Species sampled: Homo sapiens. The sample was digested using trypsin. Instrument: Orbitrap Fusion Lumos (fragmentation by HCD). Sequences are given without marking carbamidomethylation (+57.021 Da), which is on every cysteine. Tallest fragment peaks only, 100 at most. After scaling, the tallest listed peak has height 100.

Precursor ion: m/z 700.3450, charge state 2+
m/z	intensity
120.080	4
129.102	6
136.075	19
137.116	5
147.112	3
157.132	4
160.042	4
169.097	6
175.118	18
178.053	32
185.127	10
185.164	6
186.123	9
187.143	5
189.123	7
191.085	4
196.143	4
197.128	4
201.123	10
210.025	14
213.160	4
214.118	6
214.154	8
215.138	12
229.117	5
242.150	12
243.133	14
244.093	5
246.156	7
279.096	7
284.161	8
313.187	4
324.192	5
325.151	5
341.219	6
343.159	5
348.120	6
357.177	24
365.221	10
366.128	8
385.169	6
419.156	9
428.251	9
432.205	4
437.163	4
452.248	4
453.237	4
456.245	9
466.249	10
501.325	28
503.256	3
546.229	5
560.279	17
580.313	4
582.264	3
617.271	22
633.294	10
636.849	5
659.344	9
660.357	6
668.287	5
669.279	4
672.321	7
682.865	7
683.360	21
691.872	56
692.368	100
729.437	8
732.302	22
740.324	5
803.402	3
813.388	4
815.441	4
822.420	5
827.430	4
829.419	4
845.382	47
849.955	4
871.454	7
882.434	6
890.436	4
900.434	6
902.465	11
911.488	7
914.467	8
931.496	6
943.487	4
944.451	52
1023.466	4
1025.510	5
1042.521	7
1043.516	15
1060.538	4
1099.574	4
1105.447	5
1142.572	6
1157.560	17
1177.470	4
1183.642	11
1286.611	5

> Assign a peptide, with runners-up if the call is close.
IENVVLDANCSR(+10.01) [firm]

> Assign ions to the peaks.
185.13 y(1); 215.14 a(2); 243.13 b(2); 313.19 int NVV; 325.15 int ENV-H2O; 343.16 int ENV; 357.18 b(3); 428.25 a(4); 456.25 b(4); 546.23 y(4); 617.27 y(5); 732.30 y(6); 845.38 y(7); 944.45 y(8); 1025.51 y(9)-H2O; 1043.52 y(9); 1157.56 y(10); 1286.61 y(11)

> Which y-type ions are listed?
y1, y4, y5, y6, y7, y8, y9, y10 and y11.

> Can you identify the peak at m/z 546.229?
The m/z 546.229 peak is y(4), meaning the last 4 residues (NCSR), charge 1+.

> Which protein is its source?
Polyadenylate-binding protein-interacting protein 1 (PAIP1, Q9H074), residues 349 to 360.